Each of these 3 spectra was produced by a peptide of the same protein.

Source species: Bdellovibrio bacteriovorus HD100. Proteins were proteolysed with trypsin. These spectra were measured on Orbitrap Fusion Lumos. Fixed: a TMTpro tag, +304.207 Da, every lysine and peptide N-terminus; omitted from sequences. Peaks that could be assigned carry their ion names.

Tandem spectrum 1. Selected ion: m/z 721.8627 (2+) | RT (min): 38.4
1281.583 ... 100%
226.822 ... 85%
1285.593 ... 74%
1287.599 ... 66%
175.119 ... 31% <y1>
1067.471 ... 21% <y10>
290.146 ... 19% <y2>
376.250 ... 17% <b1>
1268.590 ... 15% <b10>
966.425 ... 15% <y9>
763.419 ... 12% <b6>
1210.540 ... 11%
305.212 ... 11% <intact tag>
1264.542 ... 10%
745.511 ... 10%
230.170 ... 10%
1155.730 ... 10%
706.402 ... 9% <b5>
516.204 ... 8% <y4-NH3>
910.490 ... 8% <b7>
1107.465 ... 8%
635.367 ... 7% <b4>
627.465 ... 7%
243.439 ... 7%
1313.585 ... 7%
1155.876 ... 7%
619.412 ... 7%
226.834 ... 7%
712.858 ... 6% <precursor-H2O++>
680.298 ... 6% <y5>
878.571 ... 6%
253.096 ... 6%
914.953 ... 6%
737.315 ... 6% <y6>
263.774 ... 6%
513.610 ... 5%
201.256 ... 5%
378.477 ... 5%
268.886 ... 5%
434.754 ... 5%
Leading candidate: ATGTAGFNEDR 99%

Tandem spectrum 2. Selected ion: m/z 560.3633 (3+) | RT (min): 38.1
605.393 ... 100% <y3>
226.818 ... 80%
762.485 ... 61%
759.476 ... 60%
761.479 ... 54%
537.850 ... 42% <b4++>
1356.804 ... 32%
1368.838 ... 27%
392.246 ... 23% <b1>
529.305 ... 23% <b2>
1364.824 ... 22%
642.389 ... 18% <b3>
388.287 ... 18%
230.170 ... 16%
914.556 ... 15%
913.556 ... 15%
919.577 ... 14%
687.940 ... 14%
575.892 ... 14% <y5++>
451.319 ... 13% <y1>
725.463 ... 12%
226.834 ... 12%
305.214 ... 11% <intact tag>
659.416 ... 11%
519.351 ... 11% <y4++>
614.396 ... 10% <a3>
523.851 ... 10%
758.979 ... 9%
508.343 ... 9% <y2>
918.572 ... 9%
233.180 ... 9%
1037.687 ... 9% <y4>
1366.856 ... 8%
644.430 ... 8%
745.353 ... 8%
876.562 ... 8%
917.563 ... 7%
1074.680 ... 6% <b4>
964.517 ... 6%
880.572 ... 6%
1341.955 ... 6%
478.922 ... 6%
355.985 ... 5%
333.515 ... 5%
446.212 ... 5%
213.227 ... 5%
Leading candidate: SHLKPGK 99%

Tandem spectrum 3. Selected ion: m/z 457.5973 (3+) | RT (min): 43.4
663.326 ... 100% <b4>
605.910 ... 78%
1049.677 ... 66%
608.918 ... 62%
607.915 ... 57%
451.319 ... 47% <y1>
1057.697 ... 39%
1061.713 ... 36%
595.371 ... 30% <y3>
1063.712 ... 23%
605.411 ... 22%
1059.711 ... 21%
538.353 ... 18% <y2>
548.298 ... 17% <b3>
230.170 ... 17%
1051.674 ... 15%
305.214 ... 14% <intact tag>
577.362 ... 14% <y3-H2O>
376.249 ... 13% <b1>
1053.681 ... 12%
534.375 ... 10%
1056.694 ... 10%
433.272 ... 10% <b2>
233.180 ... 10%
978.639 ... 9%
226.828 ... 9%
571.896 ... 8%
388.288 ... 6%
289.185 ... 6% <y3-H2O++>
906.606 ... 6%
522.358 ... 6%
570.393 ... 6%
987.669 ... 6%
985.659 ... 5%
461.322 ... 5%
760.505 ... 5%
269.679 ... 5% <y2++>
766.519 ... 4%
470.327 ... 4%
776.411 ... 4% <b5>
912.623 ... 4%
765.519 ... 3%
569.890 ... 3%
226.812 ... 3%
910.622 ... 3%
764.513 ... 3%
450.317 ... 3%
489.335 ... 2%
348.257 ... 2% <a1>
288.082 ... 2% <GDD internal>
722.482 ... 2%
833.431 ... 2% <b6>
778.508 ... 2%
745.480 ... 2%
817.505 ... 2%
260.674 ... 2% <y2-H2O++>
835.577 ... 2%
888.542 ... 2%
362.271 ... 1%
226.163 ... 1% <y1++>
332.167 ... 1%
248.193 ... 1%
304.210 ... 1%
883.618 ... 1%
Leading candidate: AGDDLGSK 99%

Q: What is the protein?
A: Hypothetical abductin-like protein (Bd0834, Q6MPL5).

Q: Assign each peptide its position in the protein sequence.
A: SHLKPGK (205-211), ATGTAGFNEDR (532-542), AGDDLGSK (543-550).

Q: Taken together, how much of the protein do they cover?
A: Residue count: 26 covered of 707 total (4%).